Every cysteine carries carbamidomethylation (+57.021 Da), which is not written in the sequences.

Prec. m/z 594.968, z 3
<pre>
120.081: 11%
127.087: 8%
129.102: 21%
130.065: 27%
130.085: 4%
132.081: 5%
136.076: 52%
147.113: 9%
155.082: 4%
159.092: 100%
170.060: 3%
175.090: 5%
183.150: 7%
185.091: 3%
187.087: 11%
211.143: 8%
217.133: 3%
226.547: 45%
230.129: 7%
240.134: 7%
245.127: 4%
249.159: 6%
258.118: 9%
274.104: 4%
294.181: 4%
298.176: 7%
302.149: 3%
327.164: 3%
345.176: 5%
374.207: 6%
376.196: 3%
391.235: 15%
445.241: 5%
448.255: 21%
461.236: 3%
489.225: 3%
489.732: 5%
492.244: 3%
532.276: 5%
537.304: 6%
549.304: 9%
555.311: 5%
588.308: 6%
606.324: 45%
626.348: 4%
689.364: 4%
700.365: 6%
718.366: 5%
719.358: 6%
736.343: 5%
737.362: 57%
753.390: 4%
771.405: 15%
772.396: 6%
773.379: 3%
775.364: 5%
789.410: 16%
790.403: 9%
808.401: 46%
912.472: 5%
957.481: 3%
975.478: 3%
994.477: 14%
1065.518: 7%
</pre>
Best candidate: EKSPLYAWAMGTGPFK
Chance of being right: 0.99
Chemical formula: C84H123N19O22S | Intensity explained: 79% | Organism: Fervidobacterium pennivorans | Precursor neutral mass: 1781.882 Da | Order taken from the database: E1-S3, P4-L5
Explained peaks: {"y_1": 147.113, "y_2": 294.181, "y_3": 391.235, "y_4": 448.255, "y_5": 549.304, "y_6": 606.324, "y_7": 737.362, "y_8": 808.401, "y_9": 994.477, "y_10": 1065.518, "b_3": 345.176, "b_5": 555.311, "b_6": 718.366, "b_7": 789.410, "b_8": 975.478, "y_1-H2O": 129.102, "y_1-NH3": 130.085, "y_3-NH3": 374.207, "y_5-NH3": 532.276, "y_6-H2O": 588.308, "y_7-H2O": 719.358, "y_8-H2O": 790.403, "y_9-NH3++": 489.225, "b_2-H2O": 240.134, "b_3-H2O": 327.164, "b_5-H2O": 537.304, "b_6-H2O": 700.365, "b_7-H2O": 771.405, "b_7-NH3": 772.396, "b_8-H2O": 957.481, "b_14-H2O++": 736.343, "int GP-CO": 127.087, "int GP": 155.082, "int PL-CO": 183.150, "int SP": 185.091, "int PL": 211.143, "int PF-CO": 217.133, "int PF": 245.127, "int SPL": 298.176, "int GPF": 302.149, "int PLYA": 445.241, "int SPLY": 461.236, "imm(F)": 120.081, "imm(Y)": 136.076, "imm(W)": 159.092}

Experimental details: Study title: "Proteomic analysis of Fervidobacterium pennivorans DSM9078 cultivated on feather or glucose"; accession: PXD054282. The biological source of the sample is Fervidobacterium pennivorans DSM 9078. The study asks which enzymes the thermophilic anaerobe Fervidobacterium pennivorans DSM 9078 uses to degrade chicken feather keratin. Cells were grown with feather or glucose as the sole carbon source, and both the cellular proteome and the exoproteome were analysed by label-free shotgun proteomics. Experimental condition: strain: DSM 9078; genome: CP003260. Protein digestion was performed with trypsin. MS/MS acquired on Orbitrap Exploris 480.